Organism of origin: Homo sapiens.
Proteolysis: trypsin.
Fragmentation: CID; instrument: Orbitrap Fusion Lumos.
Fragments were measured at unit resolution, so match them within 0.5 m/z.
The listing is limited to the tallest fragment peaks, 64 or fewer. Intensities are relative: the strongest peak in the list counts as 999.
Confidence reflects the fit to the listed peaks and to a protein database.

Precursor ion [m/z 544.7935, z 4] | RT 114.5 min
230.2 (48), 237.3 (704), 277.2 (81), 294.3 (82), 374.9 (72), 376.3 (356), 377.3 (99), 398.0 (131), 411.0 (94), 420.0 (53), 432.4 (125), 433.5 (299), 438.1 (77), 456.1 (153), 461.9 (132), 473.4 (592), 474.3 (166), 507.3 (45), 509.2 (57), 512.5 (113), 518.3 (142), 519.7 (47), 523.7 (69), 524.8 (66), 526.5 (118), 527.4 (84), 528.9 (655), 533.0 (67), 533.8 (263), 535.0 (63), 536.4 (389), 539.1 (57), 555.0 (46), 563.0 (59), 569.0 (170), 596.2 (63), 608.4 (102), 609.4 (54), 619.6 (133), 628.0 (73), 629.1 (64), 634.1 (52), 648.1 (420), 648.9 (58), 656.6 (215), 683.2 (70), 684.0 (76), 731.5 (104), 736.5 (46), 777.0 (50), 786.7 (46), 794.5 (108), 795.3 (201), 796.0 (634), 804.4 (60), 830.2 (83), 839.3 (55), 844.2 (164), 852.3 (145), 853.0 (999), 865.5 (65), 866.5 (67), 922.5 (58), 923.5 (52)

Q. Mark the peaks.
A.
* 237.3 = y2++
* 473.4 = y2
* 376.3 = y1
* 433.5 = b8++
* 656.6 = y10++
* 795.3 = b15++
* 474.3 = y2 iso1
* 852.3 = b16++
* 461.9 = b9++ or y11+++
* 398.0 = b7++
* 794.5 = b7
* 608.4 = b6
* 377.3 = y1 iso1
* 294.3 = y3++
* 628.0 = y9++
* 865.5 = b8
* 922.5 = b9
* 509.2 = b5
* 555.0 = b10++

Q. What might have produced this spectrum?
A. {"IPVQAVWAGWGHASENPK[+229.1629]": "almost certain, 99%"}

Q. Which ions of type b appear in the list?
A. b5, b6, b7, b8, b9, b10, b15 and b16.